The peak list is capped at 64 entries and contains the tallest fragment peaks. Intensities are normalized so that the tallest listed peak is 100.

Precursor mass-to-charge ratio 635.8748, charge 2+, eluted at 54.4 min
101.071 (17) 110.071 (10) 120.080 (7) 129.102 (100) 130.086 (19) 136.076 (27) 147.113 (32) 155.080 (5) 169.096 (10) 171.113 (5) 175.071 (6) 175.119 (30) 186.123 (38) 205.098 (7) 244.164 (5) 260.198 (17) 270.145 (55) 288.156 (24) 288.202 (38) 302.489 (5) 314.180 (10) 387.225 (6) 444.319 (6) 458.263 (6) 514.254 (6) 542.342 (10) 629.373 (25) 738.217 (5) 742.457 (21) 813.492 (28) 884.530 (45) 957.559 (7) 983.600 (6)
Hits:
1. SSLVAAISAARPK | very strong, 99%
Precursor error: -4.3 ppm
Fragment matches:
  147.11 y1
  244.16 y2
  542.34 y5
  629.37 y6
  742.46 y7
  813.49 y8
  884.53 y9
  983.60 y10
  175.07 b2
  288.16 b3
  387.23 b4
  458.26 b5
  129.10 y1-H2O
  130.09 y1-NH3
  270.15 b3-H2O
  171.11 VA internal

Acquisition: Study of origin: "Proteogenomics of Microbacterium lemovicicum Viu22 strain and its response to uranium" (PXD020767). Organism of origin: Microbacterium sp. LEw-1055. Sample conditions: strain: Viu22. Digestion was done with trypsin. Run on Q Exactive HF.